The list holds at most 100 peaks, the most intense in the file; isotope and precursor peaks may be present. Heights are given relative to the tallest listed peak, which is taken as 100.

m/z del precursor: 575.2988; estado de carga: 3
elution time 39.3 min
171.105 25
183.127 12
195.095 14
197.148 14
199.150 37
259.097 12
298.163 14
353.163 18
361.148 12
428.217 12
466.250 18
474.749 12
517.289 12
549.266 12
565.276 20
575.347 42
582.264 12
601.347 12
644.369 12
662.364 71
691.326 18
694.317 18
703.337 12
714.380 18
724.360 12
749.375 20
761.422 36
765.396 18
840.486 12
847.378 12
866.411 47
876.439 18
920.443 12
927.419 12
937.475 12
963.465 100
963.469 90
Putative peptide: HGGTIPVVPTAEFQDR (near certain, 99%)
Modifications: none; Formula: C76H118N22O24; Mass error: +3.3 ppm; Bonds covered: 8 of 15; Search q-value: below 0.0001; Protein: Glutamate dehydrogenase 1, mitochondrial (Glud1, P26443); Location: 481-496; Observed mass: 1722.875 Da
Explained peaks:
353.163 → b4
466.250 → b5
565.276 → y4
662.364 → b7
694.317 → y5
761.422 → b8
765.396 → y14++
840.486 → b9-H2O
866.411 → y7
963.465 → y8

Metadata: Organism(s): Mus musculus. Sample details: material: liver. The proteins underwent trypsin digestion. The measurements were made on TripleTOF 5600.